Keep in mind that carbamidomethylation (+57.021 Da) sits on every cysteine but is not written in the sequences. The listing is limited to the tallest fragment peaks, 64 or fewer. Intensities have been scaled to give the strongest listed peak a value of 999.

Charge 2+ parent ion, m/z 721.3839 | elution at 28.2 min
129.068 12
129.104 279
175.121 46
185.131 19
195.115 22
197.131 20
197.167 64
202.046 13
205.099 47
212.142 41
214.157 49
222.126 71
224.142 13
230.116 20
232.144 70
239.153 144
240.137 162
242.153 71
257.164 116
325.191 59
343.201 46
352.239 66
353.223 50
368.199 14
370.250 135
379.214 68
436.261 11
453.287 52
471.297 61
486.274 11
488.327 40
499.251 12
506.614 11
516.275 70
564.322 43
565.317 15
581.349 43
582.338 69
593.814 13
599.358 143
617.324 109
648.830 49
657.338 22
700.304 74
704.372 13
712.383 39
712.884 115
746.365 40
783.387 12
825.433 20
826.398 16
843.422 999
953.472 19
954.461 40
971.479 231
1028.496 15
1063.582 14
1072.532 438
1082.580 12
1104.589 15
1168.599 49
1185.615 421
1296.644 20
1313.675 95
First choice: KQLTQPETHFGR
Estimated confidence: 0.99
Could also be: none
Elemental formula: C63H100N20O19
Precursor mass error: +4.1 ppm
Bonds covered: 11 of 11
Protein: Drebrin-like protein (DBNL, Q9UJU6)
Species: Homo sapiens
Measured neutral mass: 1440.753 Da
Order not shown by the fragments: none
Peak assignments: y7 843.422 | y9 1072.532 | y10 1185.615 | y8 971.479 | b2-NH3 240.137 | b2-H2O 239.153 | b5 599.358 | b3 370.250 | b2 257.164 | parent-NH3++ 712.884 | y5 617.324 | y11 1313.675 | int QL 242.153 | y4 516.275 | y2 232.144 | b5-NH3 582.338 | y3 379.214 | b3-H2O 352.239 | b4 471.297 | int QLT-H2O 325.191 | b4-H2O 453.287 | b3-NH3 353.223 | int QL-CO 214.157 | y11-NH3++ 648.830 | y10-NH3 1168.599 | int FG 205.099 | int QLT 343.201 | y1 175.121 | b5-H2O 581.349 | y8-NH3 954.461 | y6 746.365 | parent-H2O++ 712.383 | y11++ 657.338 | int TQ 230.116 | y11-NH3 1296.644 | y8-H2O 953.472 | y7-NH3 826.398 | y4-NH3 499.251

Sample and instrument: The sample under study is from Homo sapiens. Acquired with HCD fragmentation.